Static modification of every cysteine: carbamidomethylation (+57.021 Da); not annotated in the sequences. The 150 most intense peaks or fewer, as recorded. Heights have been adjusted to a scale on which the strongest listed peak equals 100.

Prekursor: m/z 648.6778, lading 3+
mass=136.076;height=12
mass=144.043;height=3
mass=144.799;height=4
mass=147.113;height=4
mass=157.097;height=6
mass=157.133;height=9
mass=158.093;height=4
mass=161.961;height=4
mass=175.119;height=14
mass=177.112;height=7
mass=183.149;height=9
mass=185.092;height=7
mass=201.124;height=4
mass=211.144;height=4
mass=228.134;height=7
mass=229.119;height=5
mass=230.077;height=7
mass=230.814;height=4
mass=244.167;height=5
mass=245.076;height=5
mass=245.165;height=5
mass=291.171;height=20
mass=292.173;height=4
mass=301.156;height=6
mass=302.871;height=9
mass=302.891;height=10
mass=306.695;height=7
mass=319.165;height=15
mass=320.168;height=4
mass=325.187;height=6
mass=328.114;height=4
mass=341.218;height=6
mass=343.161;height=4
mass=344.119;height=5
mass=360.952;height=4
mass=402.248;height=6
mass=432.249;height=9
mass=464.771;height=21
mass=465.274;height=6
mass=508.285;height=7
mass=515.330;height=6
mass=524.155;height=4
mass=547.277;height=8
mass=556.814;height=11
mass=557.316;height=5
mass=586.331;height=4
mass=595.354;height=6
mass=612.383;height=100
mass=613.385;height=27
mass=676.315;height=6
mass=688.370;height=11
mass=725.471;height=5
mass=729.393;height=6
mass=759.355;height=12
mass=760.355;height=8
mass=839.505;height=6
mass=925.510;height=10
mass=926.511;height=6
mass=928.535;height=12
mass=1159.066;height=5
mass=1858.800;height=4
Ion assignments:
175.119,y1+
402.248,y3+
515.330,y4+
612.383,y5+
306.695,y5++
725.471,y6+
839.505,y7+
319.165,b2+
432.249,b3+
547.277,b4+
676.315,b5+
158.093,y1-NH3+
595.354,y5-NH3+
301.156,b2-H2O+
759.355,b6-H2O+
291.171,a2+
183.149,internal IP-CO
201.124,internal TV
211.144,internal IP
228.134,internal NI
229.119,internal ID
230.077,internal ND
245.076,internal DE
325.187,internal NIP
341.218,internal LNL
343.161,internal DNI
344.119,internal NDN
136.076,imm(Y)
292.173,a2+ isotope
320.168,b2+ isotope
613.385,y5+ isotope
760.355,b6-H2O+ isotope
Rank 1: (+42.01)-LYIDETVNDNIPLNLR (0.85); alternatively something unlisted (0.15)
Chemical formula: C86H138N22O29; Protein match: Fibrinogen beta chain (Fgb, Q8K0E8); Protein positions: 171-186; Measured neutral mass: 1943.012 Da

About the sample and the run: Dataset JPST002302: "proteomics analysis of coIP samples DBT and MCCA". The sample derives from Mus musculus. Sample details: treatment: IgG control pull-down. Protein digestion was performed with trypsin. The mass spectrometer used was Q Exactive, with HCD as the fragmentation method.